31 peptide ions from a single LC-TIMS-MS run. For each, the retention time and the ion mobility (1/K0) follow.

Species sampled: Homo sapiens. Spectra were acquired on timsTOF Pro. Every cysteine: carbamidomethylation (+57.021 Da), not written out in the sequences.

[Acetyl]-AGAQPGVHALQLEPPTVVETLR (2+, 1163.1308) RT 80.9 min; 1/K0 = 1.326
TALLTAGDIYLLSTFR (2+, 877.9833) RT 99.6 min; 1/K0 = 1.209
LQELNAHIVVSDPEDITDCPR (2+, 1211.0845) RT 62.0 min; 1/K0 = 1.274
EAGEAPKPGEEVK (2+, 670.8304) RT 18.9 min; 1/K0 = 0.972
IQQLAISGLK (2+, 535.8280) RT 50.1 min; 1/K0 = 0.885
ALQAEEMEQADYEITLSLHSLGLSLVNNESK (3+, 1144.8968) RT 104.9 min; 1/K0 = 1.154
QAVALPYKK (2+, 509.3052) RT 27.0 min; 1/K0 = 0.872
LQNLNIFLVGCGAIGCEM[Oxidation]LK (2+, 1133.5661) RT 89.3 min; 1/K0 = 1.262
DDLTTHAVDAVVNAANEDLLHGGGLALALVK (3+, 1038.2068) RT 106.5 min; 1/K0 = 1.123
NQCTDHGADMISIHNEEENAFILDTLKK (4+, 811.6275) RT 66.0 min; 1/K0 = 1.025
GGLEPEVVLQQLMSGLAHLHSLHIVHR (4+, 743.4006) RT 102.0 min; 1/K0 = 0.982
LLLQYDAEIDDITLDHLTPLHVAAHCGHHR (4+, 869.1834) RT 74.7 min; 1/K0 = 1.084
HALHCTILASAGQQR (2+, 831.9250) RT 27.3 min; 1/K0 = 1.064
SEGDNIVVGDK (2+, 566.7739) RT 28.5 min; 1/K0 = 0.870
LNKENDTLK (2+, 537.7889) RT 6.0 min; 1/K0 = 0.870
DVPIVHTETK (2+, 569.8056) RT 29.6 min; 1/K0 = 0.906
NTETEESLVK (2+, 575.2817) RT 27.0 min; 1/K0 = 0.891
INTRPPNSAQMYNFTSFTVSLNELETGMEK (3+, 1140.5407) RT 93.3 min; 1/K0 = 1.138
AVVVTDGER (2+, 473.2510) RT 21.8 min; 1/K0 = 0.824
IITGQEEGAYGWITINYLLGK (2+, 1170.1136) RT 101.9 min; 1/K0 = 1.284
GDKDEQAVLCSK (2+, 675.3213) RT 21.3 min; 1/K0 = 0.970
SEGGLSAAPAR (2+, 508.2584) RT 22.0 min; 1/K0 = 0.850
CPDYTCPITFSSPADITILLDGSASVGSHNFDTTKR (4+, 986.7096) RT 93.0 min; 1/K0 = 1.151
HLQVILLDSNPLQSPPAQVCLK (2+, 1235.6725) RT 80.3 min; 1/K0 = 1.357
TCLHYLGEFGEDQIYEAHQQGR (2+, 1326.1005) RT 56.1 min; 1/K0 = 1.341
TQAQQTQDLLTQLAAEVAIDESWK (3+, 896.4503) RT 104.7 min; 1/K0 = 1.103
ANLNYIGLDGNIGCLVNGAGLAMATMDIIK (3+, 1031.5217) RT 109.9 min; 1/K0 = 1.234
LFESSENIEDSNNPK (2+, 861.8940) RT 40.3 min; 1/K0 = 1.099
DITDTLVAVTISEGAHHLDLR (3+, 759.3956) RT 90.2 min; 1/K0 = 1.012
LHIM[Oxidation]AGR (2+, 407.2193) RT 15.1 min; 1/K0 = 0.758
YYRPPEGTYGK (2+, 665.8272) RT 26.0 min; 1/K0 = 0.964